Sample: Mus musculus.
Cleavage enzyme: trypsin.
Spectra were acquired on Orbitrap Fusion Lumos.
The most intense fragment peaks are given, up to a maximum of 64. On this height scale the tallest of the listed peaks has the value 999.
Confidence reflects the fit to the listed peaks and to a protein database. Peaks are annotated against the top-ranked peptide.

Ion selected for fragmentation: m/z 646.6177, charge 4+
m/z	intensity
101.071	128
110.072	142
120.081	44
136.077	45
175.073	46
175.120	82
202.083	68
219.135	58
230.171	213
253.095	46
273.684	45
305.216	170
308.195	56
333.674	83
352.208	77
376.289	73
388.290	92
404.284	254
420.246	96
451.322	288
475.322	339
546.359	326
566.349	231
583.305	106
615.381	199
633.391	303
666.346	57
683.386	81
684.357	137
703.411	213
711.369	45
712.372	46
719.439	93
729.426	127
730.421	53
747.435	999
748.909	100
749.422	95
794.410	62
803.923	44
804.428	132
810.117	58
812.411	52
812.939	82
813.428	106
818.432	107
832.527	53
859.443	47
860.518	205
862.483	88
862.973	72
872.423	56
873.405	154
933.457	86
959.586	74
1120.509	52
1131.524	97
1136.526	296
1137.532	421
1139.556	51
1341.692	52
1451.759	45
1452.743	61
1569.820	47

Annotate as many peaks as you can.
y1 451.322, y2 566.349, y3 703.411, y3(2+) 352.208, y4 818.432, y5 933.457, y6(2+) 683.386, y7(2+) 748.909, y8(2+) 812.939, b1 404.284, b2 475.322, b3 546.359, b4 633.391, b5 747.435, b6 860.518, b7 959.586, y8-H2O(2+) 803.923, y8-NH3(2+) 804.428, b4-H2O 615.381, b5-H2O 729.426, a1 376.289, a5 719.439, a6 832.527, int SN 202.083, int DH 253.095, int MK(+304.21)DD 794.410, immonium Q 101.071, immonium H 110.072, intact tag 305.216

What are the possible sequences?
1. (+304.21)-VAASNIVQMK(+304.21)DDHDK(+304.21) | 99%

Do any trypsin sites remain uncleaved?
1 found, after K10.

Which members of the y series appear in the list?
y1, y2, y3, y4, y5, y6, y7 and y8.